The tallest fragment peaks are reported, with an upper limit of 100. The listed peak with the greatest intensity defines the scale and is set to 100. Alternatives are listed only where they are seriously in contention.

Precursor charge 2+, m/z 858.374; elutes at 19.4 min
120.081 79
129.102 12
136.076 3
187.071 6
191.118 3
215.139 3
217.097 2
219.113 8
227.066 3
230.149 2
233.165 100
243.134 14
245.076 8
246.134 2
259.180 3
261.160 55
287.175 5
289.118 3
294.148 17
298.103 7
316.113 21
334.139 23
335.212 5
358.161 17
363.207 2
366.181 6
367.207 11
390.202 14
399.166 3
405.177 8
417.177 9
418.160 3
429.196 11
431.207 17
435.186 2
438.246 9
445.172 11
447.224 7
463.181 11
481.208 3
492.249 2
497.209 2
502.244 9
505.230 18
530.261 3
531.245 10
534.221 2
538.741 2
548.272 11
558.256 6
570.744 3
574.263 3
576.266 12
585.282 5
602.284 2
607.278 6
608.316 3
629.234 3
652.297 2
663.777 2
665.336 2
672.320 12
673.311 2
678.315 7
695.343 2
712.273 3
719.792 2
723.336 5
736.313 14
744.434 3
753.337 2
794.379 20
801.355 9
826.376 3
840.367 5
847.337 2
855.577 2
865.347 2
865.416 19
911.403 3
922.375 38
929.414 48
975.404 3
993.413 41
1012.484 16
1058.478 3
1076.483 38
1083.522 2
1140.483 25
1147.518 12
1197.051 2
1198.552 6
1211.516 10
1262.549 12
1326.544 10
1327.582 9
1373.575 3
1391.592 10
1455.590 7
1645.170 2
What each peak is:
- 120.081: imm. F
- 129.102: y1-18
- 187.071: int. DA
- 191.118: int. AF-28
- 215.139: int. LE-28
- 219.113: int. AF
- 227.066: int. ED-18
- 230.149: y2-64
- 233.165: a2
- 243.134: int. LE
- 245.076: int. ED
- 261.160: b2
- 294.148: y2
- 298.103: int. EDA-18
- 316.113: int. EDA
- 334.139: int. DAF
- 358.161: int. LED
- 367.207: y3-64
- 390.202: b3
- 405.177: int. DAFA
- 429.196: int. LEDA
- 431.207: y3
- 438.246: y4-64
- 463.181: int. EDAF
- 497.209: y9^2+
- 502.244: y4
- 505.230: b4
- 538.741: y10-64^2+
- 548.272: a5
- 558.256: b5-18
- 570.744: y10^2+
- 576.266: b5
- 585.282: y5-64
- 663.777: y12^2+
- 695.343: a6
- 723.336: b6
- 736.313: y6
- 794.379: b7
- 801.355: y7-64
- 826.376: parent-64^2+
- 847.337: y7-18
- 865.347: y7
- 922.375: y8
- 929.414: y9-64
- 975.404: y9-18
- 993.413: y9
- 1076.483: y10-64
- 1140.483: y10
- 1147.518: y11-64
- 1211.516: y11
- 1262.549: y12-64
- 1326.544: y12
- 1391.592: y13-64
- 1455.590: y13
First choice: FLEDAFAGESM(+15.99)AHM(+15.99)K, probability 0.99
Molecular formula: C74H110N18O25S2
Calculated mass: 1714.7331 Da
Intensity explained: 80%
Bond coverage: 11 of 14
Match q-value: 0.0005
Protein: Chain A, Rubrerythrin From Pyrococcus Furiosus (COPRO5265_0476, B5Y7T8)
Organism: Coprothermobacter proteolyticus
Stretches of unproven order: F1-L2, S10-M11, M14-K15

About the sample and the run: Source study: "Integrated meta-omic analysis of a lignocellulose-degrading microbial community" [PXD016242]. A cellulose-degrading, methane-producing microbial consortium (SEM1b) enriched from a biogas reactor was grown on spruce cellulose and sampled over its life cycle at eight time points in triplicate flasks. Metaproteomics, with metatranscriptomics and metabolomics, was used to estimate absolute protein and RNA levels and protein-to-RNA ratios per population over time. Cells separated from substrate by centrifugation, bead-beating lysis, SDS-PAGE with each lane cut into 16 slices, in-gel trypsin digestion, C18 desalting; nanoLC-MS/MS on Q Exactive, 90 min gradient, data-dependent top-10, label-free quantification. The proteins were cleaved with trypsin. MS/MS on Q Exactive, fragmentation by HCD.